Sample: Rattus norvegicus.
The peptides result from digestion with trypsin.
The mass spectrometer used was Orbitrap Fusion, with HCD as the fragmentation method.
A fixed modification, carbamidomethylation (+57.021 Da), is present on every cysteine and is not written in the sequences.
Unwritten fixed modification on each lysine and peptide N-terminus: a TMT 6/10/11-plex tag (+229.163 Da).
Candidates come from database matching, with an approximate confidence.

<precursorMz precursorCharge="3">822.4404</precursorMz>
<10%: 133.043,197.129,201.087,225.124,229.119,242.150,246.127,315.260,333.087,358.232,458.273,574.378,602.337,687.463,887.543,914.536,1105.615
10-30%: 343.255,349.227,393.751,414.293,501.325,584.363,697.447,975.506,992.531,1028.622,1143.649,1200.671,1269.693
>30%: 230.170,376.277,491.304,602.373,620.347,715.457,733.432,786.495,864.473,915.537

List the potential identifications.
LASTLAELDGCLQMLEDK
Estimated probability: 0.99

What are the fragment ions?
376.277 is y1, 491.304 is y2, 620.347 is y3, 733.432 is y4, 864.473 is y5, 992.531 is y6, 1105.615 is y7, 343.255 is b1, 414.293 is b2, 501.325 is b3, 602.373 is b4, 715.457 is b5, 786.495 is b6, 915.537 is b7, 1028.622 is b8, 1143.649 is b9, 1200.671 is b10, 602.337 is y3-H2O, 975.506 is y6-NH3, 584.363 is b4-H2O, 697.447 is b5-H2O, 315.260 is a1, 574.378 is a4, 687.463 is a5, 887.543 is a7, 201.087 is internal AE, 229.119 is internal LD, 242.150 is internal LQ, 333.087 is internal DGC, 133.043 is immonium C(cam), 230.170 is whole tag

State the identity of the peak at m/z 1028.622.
m/z 1028.622 is b8: the first 8 residues (LASTLAEL), charge 1+.